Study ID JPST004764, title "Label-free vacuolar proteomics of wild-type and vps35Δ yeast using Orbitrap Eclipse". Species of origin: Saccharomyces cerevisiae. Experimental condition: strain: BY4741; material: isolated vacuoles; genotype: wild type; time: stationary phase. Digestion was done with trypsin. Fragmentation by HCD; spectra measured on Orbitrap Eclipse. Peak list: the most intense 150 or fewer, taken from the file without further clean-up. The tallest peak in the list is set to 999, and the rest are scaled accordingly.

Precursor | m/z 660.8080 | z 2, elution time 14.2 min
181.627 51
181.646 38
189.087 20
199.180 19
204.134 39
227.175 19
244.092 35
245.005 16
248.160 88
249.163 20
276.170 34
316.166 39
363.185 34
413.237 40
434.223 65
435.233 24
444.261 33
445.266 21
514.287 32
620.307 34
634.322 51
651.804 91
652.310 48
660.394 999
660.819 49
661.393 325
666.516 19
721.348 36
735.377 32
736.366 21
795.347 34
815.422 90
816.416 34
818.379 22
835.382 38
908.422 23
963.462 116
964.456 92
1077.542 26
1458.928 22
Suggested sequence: QDLENSPM[Oxidation]SVGK (0.75)
Marked peaks: 204.134 y2; 244.092 b2; 634.322 y6; 651.804 p-H2O^2+; 652.310 p-H2O^2+ iso1; 721.348 y7; 818.379 y8-NH3; 835.382 y8; 1077.542 y10